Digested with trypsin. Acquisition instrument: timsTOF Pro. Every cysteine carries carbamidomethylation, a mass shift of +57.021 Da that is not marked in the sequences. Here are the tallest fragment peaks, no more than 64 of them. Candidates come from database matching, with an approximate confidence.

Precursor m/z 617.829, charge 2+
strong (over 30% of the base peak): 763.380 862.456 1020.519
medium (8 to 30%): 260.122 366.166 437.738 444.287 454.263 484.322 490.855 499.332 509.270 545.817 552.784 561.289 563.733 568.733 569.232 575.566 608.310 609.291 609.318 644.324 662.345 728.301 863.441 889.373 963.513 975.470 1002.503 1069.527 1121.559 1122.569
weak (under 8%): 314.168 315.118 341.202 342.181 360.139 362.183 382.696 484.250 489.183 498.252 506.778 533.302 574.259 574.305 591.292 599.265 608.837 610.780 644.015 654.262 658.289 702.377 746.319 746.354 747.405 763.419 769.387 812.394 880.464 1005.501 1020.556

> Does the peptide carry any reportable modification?
No, none to report.

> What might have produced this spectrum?
1. ITGTVTEEEKK (0.99)

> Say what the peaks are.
[(533.302, "y4"), (662.345, "y5"), (763.380, "y6"), (862.456, "y7"), (963.513, "y8"), (1020.519, "y9"), (1121.559, "y10"), (561.289, "y10²⁺"), (702.377, "b7"), (644.324, "y5-H2O"), (746.354, "y6-NH3"), (1002.503, "y9-H2O"), (552.784, "y10-NH3²⁺"), (454.263, "b5-H2O"), (609.318, "precursor-NH3²⁺"), (360.139, "int(TEE)"), (489.183, "int(TEEE)"), (1122.569, "y10 iso1")]

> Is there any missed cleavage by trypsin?
Uncut after K10; total 1.

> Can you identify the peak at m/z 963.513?
Peak at m/z 963.513, assigned y8: the last 8 residues (TVTEEEKK), charge 1+.

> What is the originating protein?
Carboxylic ester hydrolase (ces3, A0A1S3KM69, Salmo salar), residues 484 to 494 (shared; other genes: 2).

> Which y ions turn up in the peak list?
y4, y5, y6, y7, y8, y9 and y10.